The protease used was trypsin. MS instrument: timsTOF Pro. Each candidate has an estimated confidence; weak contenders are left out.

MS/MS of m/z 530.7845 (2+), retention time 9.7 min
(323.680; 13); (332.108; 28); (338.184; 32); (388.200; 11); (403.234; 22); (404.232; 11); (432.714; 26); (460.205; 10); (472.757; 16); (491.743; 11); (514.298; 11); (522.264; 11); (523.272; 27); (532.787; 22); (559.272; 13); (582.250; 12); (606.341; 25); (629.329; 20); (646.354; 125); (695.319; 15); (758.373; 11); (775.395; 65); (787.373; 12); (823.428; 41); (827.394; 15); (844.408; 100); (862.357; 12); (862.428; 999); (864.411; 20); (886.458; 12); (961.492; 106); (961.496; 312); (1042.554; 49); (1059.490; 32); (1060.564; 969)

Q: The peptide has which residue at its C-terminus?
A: Residue: arginine (R).

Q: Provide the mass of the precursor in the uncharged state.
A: The m/z less the proton mass (1.00728), all multiplied by 2, is 1059.554 Da.

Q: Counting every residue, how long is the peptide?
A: 9 residues in total.

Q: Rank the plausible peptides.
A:
  VVSEDKVER, probability 99%

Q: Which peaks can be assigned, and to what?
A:
* 403.234 = y3
* 646.354 = y5
* 323.680 = y5^2+
* 775.395 = y6
* 388.200 = y6^2+
* 862.428 = y7
* 961.496 = y8
* 886.458 = b8
* 514.298 = y4-NH3
* 629.329 = y5-NH3
* 758.373 = y6-NH3
* 1060.564 = precursor
* 332.108 = internal SED
* 460.205 = internal SEDK

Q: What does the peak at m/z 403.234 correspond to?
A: Identity of m/z 403.234: y3 - the last 3 residues (VER), charge 1+.

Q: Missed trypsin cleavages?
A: 1, namely after K6.

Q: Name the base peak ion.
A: m/z 862.428 represents y7, namely the last 7 residues (SEDKVER), charge 1+.